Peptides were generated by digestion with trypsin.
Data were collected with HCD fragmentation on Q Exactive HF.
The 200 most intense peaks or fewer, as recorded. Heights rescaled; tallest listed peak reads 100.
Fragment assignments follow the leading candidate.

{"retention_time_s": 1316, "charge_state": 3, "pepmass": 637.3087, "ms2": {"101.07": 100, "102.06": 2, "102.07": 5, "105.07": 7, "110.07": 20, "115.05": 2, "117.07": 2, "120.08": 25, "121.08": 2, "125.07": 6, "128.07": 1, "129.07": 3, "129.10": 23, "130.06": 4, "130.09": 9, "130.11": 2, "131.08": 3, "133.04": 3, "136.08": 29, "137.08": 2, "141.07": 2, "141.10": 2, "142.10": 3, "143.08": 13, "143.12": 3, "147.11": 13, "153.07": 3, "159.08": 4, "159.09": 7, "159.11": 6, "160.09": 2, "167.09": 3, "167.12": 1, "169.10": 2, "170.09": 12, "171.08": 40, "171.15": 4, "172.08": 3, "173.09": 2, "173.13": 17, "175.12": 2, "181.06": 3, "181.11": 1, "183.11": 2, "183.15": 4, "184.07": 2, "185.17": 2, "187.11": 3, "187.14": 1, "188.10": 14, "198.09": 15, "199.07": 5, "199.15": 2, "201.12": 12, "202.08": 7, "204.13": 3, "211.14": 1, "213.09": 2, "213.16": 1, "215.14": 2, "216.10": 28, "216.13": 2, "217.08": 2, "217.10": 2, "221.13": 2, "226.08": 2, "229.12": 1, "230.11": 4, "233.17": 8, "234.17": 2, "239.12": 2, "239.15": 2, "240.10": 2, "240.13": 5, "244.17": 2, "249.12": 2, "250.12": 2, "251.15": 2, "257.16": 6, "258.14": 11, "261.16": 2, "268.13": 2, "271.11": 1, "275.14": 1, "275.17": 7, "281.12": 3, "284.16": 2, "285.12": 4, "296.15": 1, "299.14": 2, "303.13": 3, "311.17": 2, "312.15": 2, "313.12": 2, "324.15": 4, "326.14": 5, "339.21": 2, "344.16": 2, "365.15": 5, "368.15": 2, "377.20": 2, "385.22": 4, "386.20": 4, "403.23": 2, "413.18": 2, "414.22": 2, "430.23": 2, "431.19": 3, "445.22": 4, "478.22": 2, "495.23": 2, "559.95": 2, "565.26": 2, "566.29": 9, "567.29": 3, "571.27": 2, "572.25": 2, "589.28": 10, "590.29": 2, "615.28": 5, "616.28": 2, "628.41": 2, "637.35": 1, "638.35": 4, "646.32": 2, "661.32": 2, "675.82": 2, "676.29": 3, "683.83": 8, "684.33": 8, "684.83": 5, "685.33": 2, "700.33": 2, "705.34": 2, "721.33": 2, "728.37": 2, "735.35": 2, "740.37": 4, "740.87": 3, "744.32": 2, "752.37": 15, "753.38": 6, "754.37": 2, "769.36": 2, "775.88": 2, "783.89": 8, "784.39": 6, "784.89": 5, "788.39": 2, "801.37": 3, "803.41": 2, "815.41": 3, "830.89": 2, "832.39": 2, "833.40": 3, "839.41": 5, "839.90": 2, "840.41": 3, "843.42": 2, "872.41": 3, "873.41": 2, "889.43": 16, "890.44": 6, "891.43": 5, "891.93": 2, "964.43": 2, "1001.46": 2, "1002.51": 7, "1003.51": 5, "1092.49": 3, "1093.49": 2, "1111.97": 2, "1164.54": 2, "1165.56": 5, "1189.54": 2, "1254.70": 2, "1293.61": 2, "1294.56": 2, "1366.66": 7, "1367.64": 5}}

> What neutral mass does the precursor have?
1908.904 Da [(m/z − 1.00728) × 3].

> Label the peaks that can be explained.
y1 +K (147.11), y2 +Q (275.17), y3 +Q (403.23), y4 +Y (566.29), y5 +W (752.37), y6 +H (889.43), y6²⁺ (445.22), y7 +L (1002.51), y8 +Y (1165.56), y10 +SN (1366.66), y10²⁺ (683.83), y11²⁺ +I (740.37), y12²⁺ +S (783.89), y14²⁺ +SQ (891.43), b1 +[+57.0215]-A (129.07), b2 +S (216.10), b3 +Q (344.16), b4 +S (431.19), y1-H2O (129.10), y1-NH3 (130.09), y2-H2O (257.16), y2-NH3 (258.14), y3-H2O (385.22), y3-NH3 (386.20), y5-NH3 (735.35), y6-NH3 (872.41), y13-NH3²⁺ (839.41), b2-H2O (198.09), b3-H2O (326.14), b4-H2O (413.18), b10-NH3²⁺ (571.27), a1 (101.07), a2 (188.10), internal-SI-CO (173.13), internal-SI-H2O (183.11), internal-SN-H2O (184.07), internal-SI (201.12), internal-SN (202.08), internal-LH (251.15), internal-SQS-H2O (285.12), internal-SQS (303.13), internal-SNY (365.15), internal-YLH (414.22), imm. H (110.07), imm. Y (136.08), imm. W (159.09), a1 M+1 (102.07), y1-H2O M+1 (130.11), imm. Y M+1 (137.08), imm. W M+1 (160.09), b2 M+1 (217.10), y4 M+1 (567.29), y10²⁺ M+1 (684.33), y10²⁺ M+2 (684.83), y11²⁺ M+1 (740.87), y5 M+1 (753.38), y12²⁺ M+1 (784.39), y12²⁺ M+2 (784.89), y6-NH3 M+1 (873.41), y6 M+1 (890.44), y14²⁺ M+1 (891.93), y7 M+1 (1003.51)

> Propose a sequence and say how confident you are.
* [+57.0215]-ASQSISNYLHWYQQK (probable, 85%)

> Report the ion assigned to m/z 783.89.
Peak m/z 783.89 -> y12²⁺: the last 12 residues (SISNYLHWYQQK), charge 2+.